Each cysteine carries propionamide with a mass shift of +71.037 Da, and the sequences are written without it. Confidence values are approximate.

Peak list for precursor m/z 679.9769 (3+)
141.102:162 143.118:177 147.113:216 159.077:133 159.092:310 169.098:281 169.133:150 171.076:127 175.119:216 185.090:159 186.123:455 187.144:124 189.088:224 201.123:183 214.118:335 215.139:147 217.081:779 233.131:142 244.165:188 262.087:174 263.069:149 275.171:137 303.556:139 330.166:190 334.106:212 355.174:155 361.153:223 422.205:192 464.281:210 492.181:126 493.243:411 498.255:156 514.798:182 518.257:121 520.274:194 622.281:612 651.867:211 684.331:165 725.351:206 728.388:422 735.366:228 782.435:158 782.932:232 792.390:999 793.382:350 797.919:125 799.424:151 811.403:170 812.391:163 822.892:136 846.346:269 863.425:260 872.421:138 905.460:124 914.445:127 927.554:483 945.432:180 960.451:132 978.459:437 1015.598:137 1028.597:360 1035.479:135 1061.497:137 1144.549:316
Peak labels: 147.113 is y1 +K, 275.171 is y2 +Q, 422.205 is y3 +M[Oxidation], 493.243 is y4 +A, 622.281 is y5 +E, 735.366 is y6 +L, 792.390 is y7 +G, 863.425 is y8 +A, 978.459 is y9 +D, 217.081 is b2 +TD, 330.166 is b3 +L, 498.255 is b5 +PA, 684.331 is b6 +W, 728.388 is y7-CH4SO, 799.424 is y8-CH4SO, 960.451 is y9-H2O, 1061.497 is y10-CH4SO, 189.088 is a2, 334.106 is internal-AM[Oxidation]D, 355.174 is internal-PAW, 159.092 is Imm-W
Top hit: TDLPAWSAAM[Oxidation]DAGLEAM[Oxidation]QK
Estimated probability: 0.99
Runners-up: n/a
Modifications: oxidation on M10 and oxidation on M17; Formula: C86H136N22O31S2; Share of listed intensity explained: 43%; Backbone bonds with an ion: 13 of 18; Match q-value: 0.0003; Organism: Bos taurus; Precursor neutral mass: 2036.909 Da

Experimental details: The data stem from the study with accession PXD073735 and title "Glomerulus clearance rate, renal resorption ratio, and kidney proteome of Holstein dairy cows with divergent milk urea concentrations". The sample under study is from Bos taurus. Recorded for this sample: strain: German Holstein; material: kidney cortex and medulla; medium: total mixed ration, 15% crude protein. Protein digestion was performed with trypsin. Spectra were acquired on Q Exactive HF.